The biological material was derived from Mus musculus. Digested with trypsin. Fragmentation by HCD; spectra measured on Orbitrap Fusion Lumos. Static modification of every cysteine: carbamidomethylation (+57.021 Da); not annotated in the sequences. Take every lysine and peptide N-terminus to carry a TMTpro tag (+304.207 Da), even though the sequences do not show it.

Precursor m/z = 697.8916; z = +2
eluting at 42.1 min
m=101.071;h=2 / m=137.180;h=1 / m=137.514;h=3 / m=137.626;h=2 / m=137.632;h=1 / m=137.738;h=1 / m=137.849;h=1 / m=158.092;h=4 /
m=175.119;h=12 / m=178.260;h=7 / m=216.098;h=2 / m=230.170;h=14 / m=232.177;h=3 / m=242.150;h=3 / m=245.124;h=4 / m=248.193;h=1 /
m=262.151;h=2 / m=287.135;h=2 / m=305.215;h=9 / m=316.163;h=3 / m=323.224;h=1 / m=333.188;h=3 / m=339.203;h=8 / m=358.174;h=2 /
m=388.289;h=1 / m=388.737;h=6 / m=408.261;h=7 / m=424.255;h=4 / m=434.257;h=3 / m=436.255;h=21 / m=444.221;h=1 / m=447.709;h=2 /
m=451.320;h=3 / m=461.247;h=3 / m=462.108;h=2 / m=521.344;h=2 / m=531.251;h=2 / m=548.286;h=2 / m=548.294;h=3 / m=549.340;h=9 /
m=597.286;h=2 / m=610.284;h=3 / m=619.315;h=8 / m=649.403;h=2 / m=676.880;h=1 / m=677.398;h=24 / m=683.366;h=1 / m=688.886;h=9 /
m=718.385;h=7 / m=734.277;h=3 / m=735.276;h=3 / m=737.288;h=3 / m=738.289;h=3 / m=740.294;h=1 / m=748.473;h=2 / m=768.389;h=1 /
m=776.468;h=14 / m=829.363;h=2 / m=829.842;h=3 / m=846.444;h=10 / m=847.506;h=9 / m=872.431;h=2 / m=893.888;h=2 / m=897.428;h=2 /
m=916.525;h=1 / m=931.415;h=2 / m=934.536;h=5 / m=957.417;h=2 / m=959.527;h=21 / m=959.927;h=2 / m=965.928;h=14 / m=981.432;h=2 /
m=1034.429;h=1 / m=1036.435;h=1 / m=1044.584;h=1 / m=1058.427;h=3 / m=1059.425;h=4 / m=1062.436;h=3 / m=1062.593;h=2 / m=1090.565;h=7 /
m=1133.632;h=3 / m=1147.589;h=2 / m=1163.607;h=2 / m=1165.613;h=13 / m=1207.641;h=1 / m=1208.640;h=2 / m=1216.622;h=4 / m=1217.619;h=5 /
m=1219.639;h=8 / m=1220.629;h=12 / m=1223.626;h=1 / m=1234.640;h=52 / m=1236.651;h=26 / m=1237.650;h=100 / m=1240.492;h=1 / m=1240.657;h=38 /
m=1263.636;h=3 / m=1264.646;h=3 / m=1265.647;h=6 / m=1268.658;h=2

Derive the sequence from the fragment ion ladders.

The precursor m/z of 697.8916 at charge 2+ translates to a neutral mass of 1393.769 Da.

y ladder from the C-terminus, baseline water + proton = 19.018:
y1 175.119: +156.101 = R
y2 262.151: +87.032 = S
y3 333.188: +71.037 = A
y4 461.247: +128.059 = Q
y6 619.315: +158.068 = maybe A + S, or G + T; order not shown
y7 718.385: +99.070 = V
y8 846.444: +128.059 = Q
y9 959.527: +113.083 = L/I
What remains between the final y ion and the whole peptide (MH+)? 435.25 = M with the terminal +304.21

b series from the N-terminal end, starting value H+ (1.007):
b1 436.255: +435.248 = M with the terminal +304.21
b2 549.340: +113.085 = L/I
b3 677.398: +128.058 = Q
b4 776.468: +99.070 = V
b5 847.506: +71.038 = A
b6 934.536: +87.030 = S
b7 1062.593: +128.057 = Q
b8 1133.632: +71.039 = A
The gap from the last b ion to the whole peptide (MH+, less water) is 243.13, which corresponds to maybe R + S; order not shown

For the matched peptide, MLQVASQASR, the calculated mass is 1393.767 Da. The ladders do not distinguish L from I.

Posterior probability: 0.99
Peak annotations: immonium Q at 101.071 | y1-17 at 158.092 | y1 at 175.119 | y2-17 at 245.124 | y2 at 262.151 | int(ASQ) at 287.135 | whole tag at 305.215 | y3-17 at 316.163 | y3 at 333.188 | int(ASQA) at 358.174 | a1 at 408.261 | b1 at 436.255 | y4-17 at 444.221 | y4 at 461.247 | a2 at 521.344 | y5-17 at 531.251 | b2 at 549.340 | y6 at 619.315 | a3 at 649.403 | b3 at 677.398 | prec-18^2 at 688.886 | y7 at 718.385 | a4 at 748.473 | b4 at 776.468 | y8 at 846.444 | b5 at 847.506 | b6-18 at 916.525 | b6 at 934.536 | y9 at 959.527 | b7-18 at 1044.584 | b7 at 1062.593 | b8 at 1133.632